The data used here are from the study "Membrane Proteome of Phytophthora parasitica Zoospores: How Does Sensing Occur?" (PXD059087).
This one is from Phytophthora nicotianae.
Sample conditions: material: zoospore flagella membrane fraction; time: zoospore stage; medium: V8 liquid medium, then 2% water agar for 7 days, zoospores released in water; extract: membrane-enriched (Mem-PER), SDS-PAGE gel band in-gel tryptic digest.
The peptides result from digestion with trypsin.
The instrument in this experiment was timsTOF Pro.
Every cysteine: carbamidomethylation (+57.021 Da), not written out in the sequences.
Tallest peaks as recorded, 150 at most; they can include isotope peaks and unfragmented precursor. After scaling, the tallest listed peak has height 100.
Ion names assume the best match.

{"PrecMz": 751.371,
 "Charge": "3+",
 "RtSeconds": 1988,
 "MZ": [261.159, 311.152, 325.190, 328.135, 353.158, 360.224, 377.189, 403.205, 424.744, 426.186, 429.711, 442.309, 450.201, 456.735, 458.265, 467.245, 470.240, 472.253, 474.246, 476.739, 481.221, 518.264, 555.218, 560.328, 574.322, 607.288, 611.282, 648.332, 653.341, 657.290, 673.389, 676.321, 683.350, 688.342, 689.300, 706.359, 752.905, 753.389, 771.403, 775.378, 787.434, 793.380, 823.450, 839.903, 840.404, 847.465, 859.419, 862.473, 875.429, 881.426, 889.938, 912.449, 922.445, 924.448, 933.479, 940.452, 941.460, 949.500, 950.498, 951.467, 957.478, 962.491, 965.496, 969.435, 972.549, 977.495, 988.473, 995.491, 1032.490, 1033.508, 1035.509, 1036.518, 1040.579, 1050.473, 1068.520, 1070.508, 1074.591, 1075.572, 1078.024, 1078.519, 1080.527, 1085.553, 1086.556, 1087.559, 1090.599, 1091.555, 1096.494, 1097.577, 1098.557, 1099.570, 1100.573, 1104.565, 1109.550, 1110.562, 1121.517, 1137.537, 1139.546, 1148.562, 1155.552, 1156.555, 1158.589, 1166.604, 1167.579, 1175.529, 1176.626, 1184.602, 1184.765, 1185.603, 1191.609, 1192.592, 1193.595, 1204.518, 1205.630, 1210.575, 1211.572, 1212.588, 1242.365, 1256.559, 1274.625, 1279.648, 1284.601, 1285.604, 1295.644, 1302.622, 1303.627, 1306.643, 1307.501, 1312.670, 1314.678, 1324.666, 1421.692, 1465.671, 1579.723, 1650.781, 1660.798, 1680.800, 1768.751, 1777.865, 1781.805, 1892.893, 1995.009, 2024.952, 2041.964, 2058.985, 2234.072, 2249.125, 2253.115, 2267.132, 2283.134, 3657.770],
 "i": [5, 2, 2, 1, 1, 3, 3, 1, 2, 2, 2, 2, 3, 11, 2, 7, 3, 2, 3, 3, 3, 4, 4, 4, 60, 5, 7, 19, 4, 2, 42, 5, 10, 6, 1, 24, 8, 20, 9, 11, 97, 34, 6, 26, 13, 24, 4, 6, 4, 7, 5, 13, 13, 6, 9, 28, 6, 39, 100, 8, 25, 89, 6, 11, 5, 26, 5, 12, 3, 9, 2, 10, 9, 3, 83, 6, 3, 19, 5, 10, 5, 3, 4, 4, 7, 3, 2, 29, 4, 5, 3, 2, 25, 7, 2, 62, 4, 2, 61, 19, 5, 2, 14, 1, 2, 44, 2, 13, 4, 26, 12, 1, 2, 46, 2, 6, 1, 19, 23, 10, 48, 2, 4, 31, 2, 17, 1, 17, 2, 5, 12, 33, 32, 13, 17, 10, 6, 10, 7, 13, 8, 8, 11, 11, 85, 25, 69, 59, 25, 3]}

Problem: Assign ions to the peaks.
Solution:
y2 +NK: 261.159
y3 +V: 360.224
y5 +VD: 574.322
y6 +V: 673.389
y7 +N: 787.434
y8 +Y: 950.498
y9 +F: 1097.577
y10 +S: 1184.602
y11 +Q: 1312.670
y18++: 1033.508
b7: 706.359
b8 +S: 793.380
b9 +F: 940.452
b10 +Q: 1068.520
b11 +S: 1155.552
b12 +F: 1302.622
b13 +Y: 1465.671
b14 +N: 1579.723
b15++ +V: 839.903
b16 +V: 1777.865
b17 +D: 1892.893
y8-NH3: 933.479
y8-NH3++: 467.245
y9-NH3: 1080.527
y10-H2O: 1166.604
y10-NH3: 1167.579
y11-NH3: 1295.644
b4-H2O: 403.205
b7-H2O: 688.342
b8-H2O: 775.378
b9-H2O: 922.445
b11-H2O: 1137.537
b12-H2O: 1284.601
b15-H2O: 1660.798
a12: 1274.625
int SFQS: 450.201
int PHGDIS: 607.288
b15++ isotope: 840.404
b9 isotope: 941.460
b11 isotope: 1156.555
y10 isotope: 1185.603
b12-H2O isotope: 1285.604
b12 isotope: 1303.627

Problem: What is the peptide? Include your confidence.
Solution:
* VSPHGDISFQSFYNVVDVNK - confident

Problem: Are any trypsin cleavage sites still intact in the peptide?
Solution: No.

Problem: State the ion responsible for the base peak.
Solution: The ion at m/z 950.498 is y8, corresponding to the last 8 residues (YNVVDVNK), charge 1+.

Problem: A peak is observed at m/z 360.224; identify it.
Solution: The signal at m/z 360.224 is annotated y3: the last 3 residues (VNK), charge 1+.

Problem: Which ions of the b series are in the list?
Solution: b7, b8, b9, b10, b11, b12, b13, b14, b15, b16 and b17.